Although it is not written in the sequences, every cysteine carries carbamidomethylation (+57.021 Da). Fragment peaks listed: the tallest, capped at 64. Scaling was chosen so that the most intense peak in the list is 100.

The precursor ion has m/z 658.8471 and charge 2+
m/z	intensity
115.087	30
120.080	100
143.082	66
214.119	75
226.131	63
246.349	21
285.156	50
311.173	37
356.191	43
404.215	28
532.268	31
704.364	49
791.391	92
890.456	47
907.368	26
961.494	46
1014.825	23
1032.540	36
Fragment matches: y10 = 890.456 | y11 = 961.494 | y12 = 1032.540 | b2 = 143.082 | b3 = 214.119 | b4 = 285.156 | b5 = 356.191 | a2 = 115.087
Proposed sequence: AAAAAAAAAKNGSSGK
Confidence: 90%
Modified residues: none; Precursor error: -3.6 ppm; Bonds covered: 5 of 15; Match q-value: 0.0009; Source protein: Paired mesoderm homeobox protein 2B (PHOX2B, Q99453); Measured neutral mass: 1315.680 Da; Order not fixed by the main ion series: A7-K16

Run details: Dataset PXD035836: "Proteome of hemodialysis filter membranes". Organism of origin: Homo sapiens. Recorded for this sample: material: hemodialysis membrane eluate; clinical group: end stage renal disease; treatment: hemodialysis; extract: chaotropic buffer elution; time: day 5; method: Orbitrap Exploris 480 with FAIMS. Digestion enzyme: trypsin. Ions fragmented via HCD.